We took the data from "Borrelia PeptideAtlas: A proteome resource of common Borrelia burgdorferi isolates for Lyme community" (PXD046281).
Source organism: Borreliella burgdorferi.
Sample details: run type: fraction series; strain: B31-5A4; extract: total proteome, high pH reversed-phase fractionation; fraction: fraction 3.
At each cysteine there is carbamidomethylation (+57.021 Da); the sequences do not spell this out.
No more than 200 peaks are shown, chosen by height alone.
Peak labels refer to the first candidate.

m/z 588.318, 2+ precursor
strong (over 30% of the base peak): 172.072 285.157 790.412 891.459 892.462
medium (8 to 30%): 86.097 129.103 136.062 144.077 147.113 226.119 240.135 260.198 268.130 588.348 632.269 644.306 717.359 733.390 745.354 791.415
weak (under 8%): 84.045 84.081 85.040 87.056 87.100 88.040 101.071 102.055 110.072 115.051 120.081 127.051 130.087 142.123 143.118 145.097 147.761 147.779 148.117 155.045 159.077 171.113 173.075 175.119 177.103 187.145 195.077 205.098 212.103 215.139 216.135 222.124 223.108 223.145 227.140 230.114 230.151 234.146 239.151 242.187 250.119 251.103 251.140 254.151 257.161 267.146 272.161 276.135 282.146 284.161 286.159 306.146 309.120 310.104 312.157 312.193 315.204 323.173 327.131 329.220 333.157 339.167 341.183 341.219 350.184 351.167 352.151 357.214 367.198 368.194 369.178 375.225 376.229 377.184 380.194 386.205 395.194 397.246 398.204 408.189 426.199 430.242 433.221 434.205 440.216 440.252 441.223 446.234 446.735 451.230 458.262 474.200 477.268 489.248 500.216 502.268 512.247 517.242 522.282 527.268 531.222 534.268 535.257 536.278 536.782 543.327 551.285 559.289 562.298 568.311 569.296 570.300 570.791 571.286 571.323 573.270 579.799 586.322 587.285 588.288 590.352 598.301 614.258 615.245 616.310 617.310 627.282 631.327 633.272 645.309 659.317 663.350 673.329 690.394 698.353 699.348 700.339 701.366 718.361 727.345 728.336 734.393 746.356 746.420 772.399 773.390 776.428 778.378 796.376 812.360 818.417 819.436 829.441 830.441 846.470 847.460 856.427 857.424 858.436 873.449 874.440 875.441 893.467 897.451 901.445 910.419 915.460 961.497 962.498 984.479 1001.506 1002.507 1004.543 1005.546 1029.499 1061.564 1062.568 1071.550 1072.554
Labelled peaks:
mz,ion
84.045,Q-NH3 immonium
84.081,K-NH3 immonium
86.097,L/I immonium
87.056,a(1)+
87.100,L/I immonium isotope
101.071,Q immonium
129.103,y(1)-H2O+
130.087,y(1)-NH3+
143.118,GL-CO internal
144.077,a(2)+
147.113,y(1)+
148.117,y(1)+ isotope
155.045,b(2)-NH3+
171.113,GL internal
172.072,b(2)+
173.075,b(2)+ isotope
242.187,y(2)-H2O+
257.161,a(3)+
260.198,y(2)+
267.146,b(3)-H2O+
268.130,b(3)-NH3+
285.157,b(3)+
286.159,b(3)+ isotope
397.246,y(7)-H3PO4++
446.234,y(7)++
446.735,y(7)++ isotope
522.282,y(9)-H2O++
562.298,b(6)-H3PO4+
579.799,parent-NH3++
632.269,PT(+79.97)PKQ internal
633.272,PT(+79.97)PKQ internal isotope
690.394,b(7)-H3PO4+
745.354,PT(+79.97)PKQL internal
746.356,PT(+79.97)PKQL internal isotope
776.428,y(6)-H2O+
818.417,b(8)-H3PO4+
873.449,y(7)-H2O+
874.440,y(7)-NH3+
875.441,y(7)-NH3+ isotope
891.459,y(7)+
892.462,y(7)+ isotope
893.467,y(7)+ 2nd isotope
1001.506,a(9)+
1002.507,a(9)+ isotope
1004.543,y(8)+
1005.546,y(8)+ isotope
1029.499,b(9)+
1061.564,y(9)+
1062.568,y(9)+ isotope
Match: NGLPT(+79.97)PKQLK - almost certain
Molecular formula: C49H87N14O17P; Calculated monoisotopic mass: 1174.6111 Da; Share of listed intensity explained: 53%; Bond coverage: 5 of 9; Precursor neutral mass: 1174.621 Da